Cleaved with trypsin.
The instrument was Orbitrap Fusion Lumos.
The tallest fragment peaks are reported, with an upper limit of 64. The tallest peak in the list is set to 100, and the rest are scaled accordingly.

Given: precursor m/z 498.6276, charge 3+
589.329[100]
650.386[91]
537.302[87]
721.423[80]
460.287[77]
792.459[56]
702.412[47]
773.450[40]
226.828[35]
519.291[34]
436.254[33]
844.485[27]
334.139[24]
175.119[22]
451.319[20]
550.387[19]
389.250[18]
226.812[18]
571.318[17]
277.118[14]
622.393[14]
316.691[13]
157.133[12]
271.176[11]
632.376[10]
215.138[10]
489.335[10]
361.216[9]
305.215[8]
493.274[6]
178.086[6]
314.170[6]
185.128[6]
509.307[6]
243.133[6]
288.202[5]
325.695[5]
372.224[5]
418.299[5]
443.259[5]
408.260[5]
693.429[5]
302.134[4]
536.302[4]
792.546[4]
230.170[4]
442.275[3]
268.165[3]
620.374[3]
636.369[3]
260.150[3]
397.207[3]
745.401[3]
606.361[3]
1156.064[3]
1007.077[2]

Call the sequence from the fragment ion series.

The precursor, m/z 498.6276 with charge state 3+, has neutral mass 1492.861 Da.

y ladder as read from the C-terminus, with water plus a proton (19.018) as the base:
y1 175.119: +156.101 = R
y2 288.202: +113.083 = L/I
y3 389.250: +101.048 = T
y4 460.287: +71.037 = A
y5 589.329: +129.042 = E
y6 702.412: +113.083 = L/I
y7 773.450: +71.038 = A
y8 844.485: +71.035 = A
Interval from the last y ion to the full peptide (MH+): 649.38 = residues not identified by this step

b ions: N-terminus first, starting mass one proton (1.007):
b1 436.254: +435.247 = M with the terminal +304.21
b2 537.302: +101.048 = T
b3 650.386: +113.084 = L/I
b4 721.423: +71.037 = A
b5 792.459: +71.036 = A

Peptide match (tmtpro)-MTLAALEATLR; calc. mass 1492.861 Da. The mass differences alone cannot distinguish L from I.

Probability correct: 99%
Interpreted peaks:
- 157.133: internal LA-CO
- 175.119: y1
- 185.128: internal LA
- 215.138: internal TL
- 243.133: internal LE
- 271.176: y2-NH3
- 288.202: y2
- 302.134: internal EAT
- 305.215: tag ion
- 314.170: internal ALE
- 372.224: y3-NH3
- 389.250: y3
- 408.260: a1
- 436.254: b1
- 442.275: y4-H2O
- 443.259: y4-NH3
- 460.287: y4
- 509.307: a2
- 519.291: b2-H2O
- 537.302: b2
- 571.318: y5-H2O
- 589.329: y5
- 622.393: a3
- 632.376: b3-H2O
- 650.386: b3
- 693.429: a4
- 702.412: y6
- 721.423: b4
- 773.450: y7
- 792.459: b5
- 844.485: y8